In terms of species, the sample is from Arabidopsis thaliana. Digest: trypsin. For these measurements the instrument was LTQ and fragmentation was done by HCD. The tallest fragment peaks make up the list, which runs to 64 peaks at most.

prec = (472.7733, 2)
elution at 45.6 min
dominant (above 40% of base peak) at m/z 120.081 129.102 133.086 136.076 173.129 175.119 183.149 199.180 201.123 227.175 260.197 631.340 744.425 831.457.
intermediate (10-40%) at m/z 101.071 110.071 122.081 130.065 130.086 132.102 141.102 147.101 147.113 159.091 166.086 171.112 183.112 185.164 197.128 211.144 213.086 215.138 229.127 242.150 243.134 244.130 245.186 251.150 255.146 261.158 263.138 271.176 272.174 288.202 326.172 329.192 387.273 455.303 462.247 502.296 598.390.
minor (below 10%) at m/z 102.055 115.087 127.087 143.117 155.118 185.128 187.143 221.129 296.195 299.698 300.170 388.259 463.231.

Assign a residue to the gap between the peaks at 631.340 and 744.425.
With a residue mass of 113.084, leucine or isoleucine (L/I) matches the gap of 113.085.

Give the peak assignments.
y1 +R = 175.12, y2 +L = 288.20, y3 +V = 387.27, y4 +D = 502.30, y5 +E = 631.34, y6 +I = 744.43, y7 +S = 831.46, b2 +LS = 201.12, y2-NH3 = 271.18, b2-H2O = 183.11, b3-H2O = 296.20, a2 = 173.13, immonium E = 102.06

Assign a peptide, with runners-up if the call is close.
LSIEDVLR (99%)

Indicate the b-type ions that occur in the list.
b2.

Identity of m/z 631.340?
m/z 631.340 is identified as y5, representing the last 5 residues (EDVLR), charge 1+.